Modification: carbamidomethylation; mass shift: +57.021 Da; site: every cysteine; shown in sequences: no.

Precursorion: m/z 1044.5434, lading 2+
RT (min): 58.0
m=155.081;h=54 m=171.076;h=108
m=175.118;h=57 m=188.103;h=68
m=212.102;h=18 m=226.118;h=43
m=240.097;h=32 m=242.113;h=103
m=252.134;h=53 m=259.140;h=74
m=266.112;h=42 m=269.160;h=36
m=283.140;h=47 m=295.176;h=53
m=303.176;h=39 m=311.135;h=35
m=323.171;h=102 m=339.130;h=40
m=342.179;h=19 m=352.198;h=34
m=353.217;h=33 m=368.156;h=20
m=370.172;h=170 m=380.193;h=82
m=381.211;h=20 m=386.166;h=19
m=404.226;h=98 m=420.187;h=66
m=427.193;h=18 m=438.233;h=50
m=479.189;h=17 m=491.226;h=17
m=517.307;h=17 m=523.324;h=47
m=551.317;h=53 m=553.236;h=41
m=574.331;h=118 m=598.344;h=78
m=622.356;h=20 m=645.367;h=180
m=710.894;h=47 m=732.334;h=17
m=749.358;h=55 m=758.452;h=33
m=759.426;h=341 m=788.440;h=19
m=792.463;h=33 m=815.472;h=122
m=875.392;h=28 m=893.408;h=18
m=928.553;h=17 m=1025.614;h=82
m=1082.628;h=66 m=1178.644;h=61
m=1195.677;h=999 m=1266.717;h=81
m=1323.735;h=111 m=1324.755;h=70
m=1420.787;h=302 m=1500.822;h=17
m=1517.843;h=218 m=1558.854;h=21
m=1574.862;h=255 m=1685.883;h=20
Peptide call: GSP(+15.99)GAQGPPGAP(+15.99)GPLGIAGITGAR [favoured]
Fragment assignments:
155.081: internal GP
171.076: internal P(+15.99)G
175.118: y(1)
226.118: internal PGA
240.097: b(3)-H2O
242.113: internal P(+15.99)GA
252.134: internal GPP
283.140: internal QGP
303.176: y(3)
323.171: internal PPGA
368.156: b(5)-H2O
370.172: internal P(+15.99)GAQ
380.193: internal QGPP
381.211: internal P(+15.99)GPL
386.166: b(5)
404.226: y(4)
427.193: internal P(+15.99)GAQG
438.233: internal P(+15.99)GPLG
517.307: y(5)
551.317: internal P(+15.99)GPLGI
553.236: b(7)-H2O
574.331: y(6)
598.344: y(13)^2
645.367: y(7)
710.894: y(16)^2
758.452: y(8)
759.426: y(17)^2
815.472: y(9)
875.392: b(11)-H2O
893.408: b(11)
928.553: y(10)
1025.614: y(11)
1082.628: y(12)
1178.644: y(13)-NH3
1195.677: y(13)
1266.717: y(14)
1323.735: y(15)
1420.787: y(16)
1500.822: y(17)-NH3
1517.843: y(17)
1574.862: y(18)
1685.883: y(19)-NH3

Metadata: Source organism: Homo sapiens. The study examines how intrinsic aging and photoaging change the proteomic composition of the human dermal extracellular matrix. Skin from six donors in two groups (likely young and aged) was sampled at the hip, the inner arm (sun-protected) and the forearm (sun-exposed). Each sample was split into sequential cellular, soluble ECM and insoluble ECM fractions, which were analysed separately. Sample conditions: material: skin, forearm (sun-exposed); extract: insoluble ECM fraction (CNBr digest). Digested with trypsin. Fragmentation was carried out by HCD, with LTQ Orbitrap Velos as the instrument.